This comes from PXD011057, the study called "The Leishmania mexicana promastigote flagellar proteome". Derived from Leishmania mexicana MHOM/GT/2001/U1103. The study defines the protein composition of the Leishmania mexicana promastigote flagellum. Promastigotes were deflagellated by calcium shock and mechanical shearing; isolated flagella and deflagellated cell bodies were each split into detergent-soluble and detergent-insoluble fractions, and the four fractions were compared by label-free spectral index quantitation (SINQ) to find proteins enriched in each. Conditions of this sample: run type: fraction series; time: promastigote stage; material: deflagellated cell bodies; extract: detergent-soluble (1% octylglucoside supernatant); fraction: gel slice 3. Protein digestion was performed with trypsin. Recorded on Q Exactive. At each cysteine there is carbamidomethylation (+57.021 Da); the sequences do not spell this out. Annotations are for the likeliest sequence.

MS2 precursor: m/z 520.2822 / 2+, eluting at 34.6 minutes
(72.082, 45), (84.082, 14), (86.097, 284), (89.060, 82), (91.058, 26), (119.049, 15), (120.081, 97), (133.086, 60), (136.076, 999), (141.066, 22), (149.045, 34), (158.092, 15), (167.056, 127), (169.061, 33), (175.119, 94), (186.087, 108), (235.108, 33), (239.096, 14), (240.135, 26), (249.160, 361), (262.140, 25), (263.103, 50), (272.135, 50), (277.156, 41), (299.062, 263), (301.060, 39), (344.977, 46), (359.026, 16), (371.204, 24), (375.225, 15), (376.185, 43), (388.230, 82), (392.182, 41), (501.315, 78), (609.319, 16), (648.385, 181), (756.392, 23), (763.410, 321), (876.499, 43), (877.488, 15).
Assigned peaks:
* 72.082 = imm. V
* 86.097 = imm. L/I
* 120.081 = imm. F
* 136.076 = imm. Y
* 158.092 = y1-NH3
* 175.119 = y1
* 235.108 = internal DF-CO
* 249.160 = a2
* 263.103 = internal DF
* 272.135 = y2-NH3
* 277.156 = b2
* 371.204 = y3-NH3
* 376.185 = internal LDF
* 388.230 = y3
* 392.182 = b3
* 501.315 = y4
* 648.385 = y5
* 763.410 = y6
* 876.499 = y7
ID: YLDFIVNR
Conf.: 0.99
Modified residues: none; Calculated mass: 1038.5498 Da; Bond coverage: 6 of 7; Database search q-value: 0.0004; From protein: Lysine--tRNA ligase (LMXM_15_0230, E9AQ24); Residues the ladder does not order: V6-N7